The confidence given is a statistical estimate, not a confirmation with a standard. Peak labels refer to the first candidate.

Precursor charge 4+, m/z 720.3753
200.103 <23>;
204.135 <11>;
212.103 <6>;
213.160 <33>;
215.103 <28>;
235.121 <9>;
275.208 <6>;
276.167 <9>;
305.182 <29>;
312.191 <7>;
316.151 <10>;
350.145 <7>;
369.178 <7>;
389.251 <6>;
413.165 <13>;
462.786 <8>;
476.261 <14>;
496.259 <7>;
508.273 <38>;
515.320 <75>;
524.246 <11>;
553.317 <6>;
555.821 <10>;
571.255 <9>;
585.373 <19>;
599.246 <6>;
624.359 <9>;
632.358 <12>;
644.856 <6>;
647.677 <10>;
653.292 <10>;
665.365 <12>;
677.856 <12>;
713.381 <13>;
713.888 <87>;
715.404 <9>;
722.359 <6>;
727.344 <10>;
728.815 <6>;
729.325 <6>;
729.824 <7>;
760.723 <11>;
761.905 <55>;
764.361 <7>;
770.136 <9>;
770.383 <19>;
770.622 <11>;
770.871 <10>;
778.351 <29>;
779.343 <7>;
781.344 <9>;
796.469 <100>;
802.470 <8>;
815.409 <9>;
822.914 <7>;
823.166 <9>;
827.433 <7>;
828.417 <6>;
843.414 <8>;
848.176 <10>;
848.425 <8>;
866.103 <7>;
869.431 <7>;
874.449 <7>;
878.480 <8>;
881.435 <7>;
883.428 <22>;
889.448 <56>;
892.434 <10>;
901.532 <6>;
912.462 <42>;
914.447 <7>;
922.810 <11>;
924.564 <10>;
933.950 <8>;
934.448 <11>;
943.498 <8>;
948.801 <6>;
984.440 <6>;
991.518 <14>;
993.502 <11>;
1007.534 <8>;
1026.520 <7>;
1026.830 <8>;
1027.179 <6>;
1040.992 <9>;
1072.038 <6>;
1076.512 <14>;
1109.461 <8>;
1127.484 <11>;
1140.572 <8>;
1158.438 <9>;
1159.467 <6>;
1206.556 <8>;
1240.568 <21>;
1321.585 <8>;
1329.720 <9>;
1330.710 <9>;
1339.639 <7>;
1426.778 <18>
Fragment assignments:
204.135,y_2 +GK
305.182,y_3 +T
515.320,y_5 +PI
1329.720,y_12
665.365,y_12++
1426.778,y_13 +P
713.888,y_13++
476.261,y_13+++
943.498,y_17++
1007.534,y_18++ +Q
1072.038,y_19++ +E
1140.572,y_20++ +H
760.723,y_20+++
827.433,y_22+++ +TV
889.448,y_24+++ +AD
213.160,b_2 +LV
993.502,b_9
1339.639,b_12 +MSQ
874.449,b_16++
815.409,b_15-NH3++
312.191,int PIT
316.151,int DTV
Ranking:
1) LVADTVHEQMSQLPPTTRPFDPITGK (confidence 0.99)
Molecular formula: C127H204N34O40S
Precursor error: +0.9 ppm
Backbone bonds with an ion: 13 of 25
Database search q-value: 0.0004
Protein match: Parvulin-like PPIase (CCNA_01971, A0A0H3C975)
Residues the ladder does not order: L1-V2, A3-D4, T5-V6, M10-Q12, P15-T16, T17-D21, P22-I23, G25-K26

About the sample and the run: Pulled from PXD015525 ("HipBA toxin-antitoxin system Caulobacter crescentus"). Sample organism: Caulobacter vibrioides NA1000. Conditions of this sample: strain: NA1000; material: cells; genotype: wild type; time: exponential phase; medium: PYE; extract: SCX fraction, IMAC phosphopeptide enrichment. Proteolytic enzyme: trypsin. These are HCD spectra acquired on Q Exactive.